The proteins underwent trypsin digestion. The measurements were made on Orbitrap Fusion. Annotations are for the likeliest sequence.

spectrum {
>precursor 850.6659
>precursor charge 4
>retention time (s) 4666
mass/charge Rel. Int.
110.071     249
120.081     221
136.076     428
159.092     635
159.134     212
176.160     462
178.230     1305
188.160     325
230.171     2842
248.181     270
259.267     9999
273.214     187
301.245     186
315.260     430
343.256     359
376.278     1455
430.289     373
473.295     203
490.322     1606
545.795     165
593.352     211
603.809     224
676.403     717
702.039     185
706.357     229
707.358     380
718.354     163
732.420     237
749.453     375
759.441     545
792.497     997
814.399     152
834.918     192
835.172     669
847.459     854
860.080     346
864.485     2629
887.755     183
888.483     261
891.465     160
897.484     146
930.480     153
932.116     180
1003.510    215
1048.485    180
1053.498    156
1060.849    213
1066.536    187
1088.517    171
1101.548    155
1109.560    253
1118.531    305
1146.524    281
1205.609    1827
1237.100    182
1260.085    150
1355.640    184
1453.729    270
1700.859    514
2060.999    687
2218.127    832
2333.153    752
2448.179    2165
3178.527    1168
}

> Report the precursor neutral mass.
From (m/z − 1.00728) × 4 we get 3398.634 Da.

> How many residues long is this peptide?
It contains 21 residues.

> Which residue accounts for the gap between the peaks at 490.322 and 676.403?
A gap of 186.081 fits tryptophan (W), residue mass 186.079.

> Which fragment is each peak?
{"120.081": "immonium F", "136.076": "immonium Y", "159.092": "immonium W", "230.171": "cleaved tag", "315.260": "a1", "343.256": "b1", "376.278": "y1", "430.289": "b2", "473.295": "y2-NH3", "490.322": "y2", "545.795": "b7++", "593.352": "b3", "676.403": "y3", "718.354": "b10++", "749.453": "b4", "759.441": "y4-CH4SO", "847.459": "b5-NH3", "864.485": "b5", "888.483": "y5-CH4SO", "1003.510": "y6-CH4SO", "1109.560": "b14++", "1205.609": "b8", "1260.085": "y16-NH3++", "2218.127": "b14", "2333.153": "b15", "2448.179": "b16"}

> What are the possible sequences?
(+229.16)-LSYRDPEDTEK(+229.16)YFDDDEM(+15.99)WNK(+229.16) [0.99]

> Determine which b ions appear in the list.
b1, b2, b3, b4, b5, b7, b8, b10, b14, b15 and b16.

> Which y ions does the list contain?
y1, y2 and y3.

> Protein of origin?
Threonine--tRNA ligase 1 (thrS, P18255), residues 424 to 444.